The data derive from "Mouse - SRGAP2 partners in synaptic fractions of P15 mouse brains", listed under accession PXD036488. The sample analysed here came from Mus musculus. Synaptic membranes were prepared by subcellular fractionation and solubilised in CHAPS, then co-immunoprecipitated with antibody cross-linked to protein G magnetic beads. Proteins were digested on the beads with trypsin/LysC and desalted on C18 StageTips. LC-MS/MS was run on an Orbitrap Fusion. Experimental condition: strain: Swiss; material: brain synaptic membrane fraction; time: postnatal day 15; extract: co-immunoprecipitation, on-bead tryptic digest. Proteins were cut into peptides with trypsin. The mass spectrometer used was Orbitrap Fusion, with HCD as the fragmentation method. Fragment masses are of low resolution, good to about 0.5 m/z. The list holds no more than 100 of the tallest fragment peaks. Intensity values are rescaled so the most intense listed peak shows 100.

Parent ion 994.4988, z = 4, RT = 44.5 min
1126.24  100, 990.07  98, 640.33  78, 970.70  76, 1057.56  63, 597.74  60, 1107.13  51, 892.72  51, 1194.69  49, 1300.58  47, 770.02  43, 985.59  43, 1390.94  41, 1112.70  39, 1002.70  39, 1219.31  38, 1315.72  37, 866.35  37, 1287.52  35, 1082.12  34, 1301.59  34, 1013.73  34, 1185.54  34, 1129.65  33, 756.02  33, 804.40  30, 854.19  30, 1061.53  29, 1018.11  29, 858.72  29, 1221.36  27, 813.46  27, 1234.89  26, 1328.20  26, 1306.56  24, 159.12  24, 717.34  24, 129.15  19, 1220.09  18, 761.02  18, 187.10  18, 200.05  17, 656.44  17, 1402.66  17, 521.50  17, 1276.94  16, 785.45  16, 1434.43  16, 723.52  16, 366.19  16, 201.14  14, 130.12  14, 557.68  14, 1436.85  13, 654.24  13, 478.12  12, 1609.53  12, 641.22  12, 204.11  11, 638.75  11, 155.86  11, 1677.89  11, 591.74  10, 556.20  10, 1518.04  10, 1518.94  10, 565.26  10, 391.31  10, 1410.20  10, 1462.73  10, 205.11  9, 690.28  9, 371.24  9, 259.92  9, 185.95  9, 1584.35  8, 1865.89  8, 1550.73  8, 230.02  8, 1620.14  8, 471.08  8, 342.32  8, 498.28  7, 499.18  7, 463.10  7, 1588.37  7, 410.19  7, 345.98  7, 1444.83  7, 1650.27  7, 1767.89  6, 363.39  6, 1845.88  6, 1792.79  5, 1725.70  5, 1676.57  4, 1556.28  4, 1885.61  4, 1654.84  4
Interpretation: LTRQPTAEGSGSDTHSVESLTAQNLSLHSGTATPPLTGR, confident, 99%
Modifications: none | Formula: C165H272N52O62 | Calculated mass: 3973.9730 Da | Precursor neutral mass: 3973.966 Da | Order not shown by the fragments: L1-R3, Q4-S10, G11-S12, S16-V17, L20-Q23, L25-L27, G30-T33, P34-R39
Fragment assignments:
| m/z | ion |
|---|---|
| 187.10 | a2 |
| 371.24 | b3 |
| 521.50 | b10 2+ |
| 597.74 | y12 2+ |
| 640.33 | y6 |
| 641.22 | y6 13C |
| 770.02 | b15 2+ |
| 785.45 | b23 3+ |
| 813.46 | b16 2+ or y24 3+ |
| 858.72 | y25 3+ |
| 892.72 | y26 3+ |
| 970.70 | y10 or b19 2+ |
| 990.07 | prec-H2O 4+ |
| 1002.70 | b29 3+ |
| 1018.11 | y20 2+ |
| 1057.56 | y11 |
| 1061.53 | y21 2+ |
| 1112.70 | b33 3+ |
| 1126.24 | y22 2+ |
| 1185.54 | b12 |
| 1194.69 | y12 |
| 1219.31 | y24 2+ |
| 1234.89 | b24 2+ |
| 1287.52 | y25 2+ |
| 1300.58 | b13 |
| 1301.59 | b13 13C |
| 1390.94 | b27 2+ |